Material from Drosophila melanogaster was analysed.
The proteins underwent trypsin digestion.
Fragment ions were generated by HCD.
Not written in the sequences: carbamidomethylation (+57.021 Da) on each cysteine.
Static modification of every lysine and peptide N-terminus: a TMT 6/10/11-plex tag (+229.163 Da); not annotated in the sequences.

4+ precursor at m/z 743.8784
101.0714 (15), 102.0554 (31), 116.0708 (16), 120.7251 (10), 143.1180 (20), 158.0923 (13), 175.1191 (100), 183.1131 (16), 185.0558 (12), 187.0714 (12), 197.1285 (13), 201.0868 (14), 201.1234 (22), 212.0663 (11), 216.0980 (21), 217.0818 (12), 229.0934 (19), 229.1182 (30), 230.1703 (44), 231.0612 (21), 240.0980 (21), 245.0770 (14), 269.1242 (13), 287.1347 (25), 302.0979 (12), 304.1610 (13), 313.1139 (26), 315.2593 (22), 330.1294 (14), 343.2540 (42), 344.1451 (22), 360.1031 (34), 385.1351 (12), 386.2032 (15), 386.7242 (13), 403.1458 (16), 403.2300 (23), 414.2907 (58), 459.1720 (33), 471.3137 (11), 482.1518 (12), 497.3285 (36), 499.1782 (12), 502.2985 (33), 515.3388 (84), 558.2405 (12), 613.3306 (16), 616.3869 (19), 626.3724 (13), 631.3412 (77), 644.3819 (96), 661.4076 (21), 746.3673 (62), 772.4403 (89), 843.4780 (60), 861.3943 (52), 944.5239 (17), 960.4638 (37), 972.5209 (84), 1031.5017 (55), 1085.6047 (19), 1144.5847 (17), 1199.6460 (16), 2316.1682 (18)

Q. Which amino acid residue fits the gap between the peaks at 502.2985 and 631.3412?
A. Delta = 129.0427; match: glutamate (E) (residue mass 129.0426).

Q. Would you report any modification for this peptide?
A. None.

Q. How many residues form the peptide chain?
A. Number of residues: 25.

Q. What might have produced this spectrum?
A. LATEQAELNNTDADIIAVDDEVVER (prob. 99%)

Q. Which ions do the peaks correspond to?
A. 175.1191: y1 +R | 304.1610: y2 +E | 403.2300: y3 +V | 502.2985: y4 +V | 631.3412: y5 +E | 746.3673: y6 +D | 861.3943: y7 +D | 960.4638: y8 +V | 1031.5017: y9 +A | 1144.5847: y10 +I | 343.2540: b1 +L | 414.2907: b2 +A | 515.3388: b3 +T | 644.3819: b4 +E | 772.4403: b5 +Q | 843.4780: b6 +A | 972.5209: b7 +E | 1085.6047: b8 +L | 1199.6460: b9 +N | 158.0923: y1-NH3 | 287.1347: y2-NH3 | 386.2032: y3-NH3 | 613.3306: y5-H2O | 497.3285: b3-H2O | 626.3724: b4-H2O | 315.2593: a1 | 616.3869: a4 | 944.5239: a7 | 187.0714: int(DA) | 201.0868: int(AE) | 201.1234: int(DI-CO) | 216.0980: int(NT) | 217.0818: int(TD) | 229.0934: int(NN) | 229.1182: int(DI) | 231.0612: int(DD) | 245.0770: int(DE) | 302.0979: int(DAD) | 330.1294: int(VDD) | 344.1451: int(DEV) | 360.1031: int(DDE) | 403.1458: int(TDAD) | 459.1720: int(VDDE) | 101.0714: immonium Q | 102.0554: immonium E | 230.1703: cleaved tag

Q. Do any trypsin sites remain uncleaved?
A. No missed cleavages.

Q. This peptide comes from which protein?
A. Apoptosis inhibitor 5 homolog (cass, Q9V431), residues 218 to 242.

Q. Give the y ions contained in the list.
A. y1, y2, y3, y4, y5, y6, y7, y8, y9 and y10.

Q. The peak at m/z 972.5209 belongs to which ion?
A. Identity of m/z 972.5209: b7 - the first 7 residues (LATEQAE), charge 1+.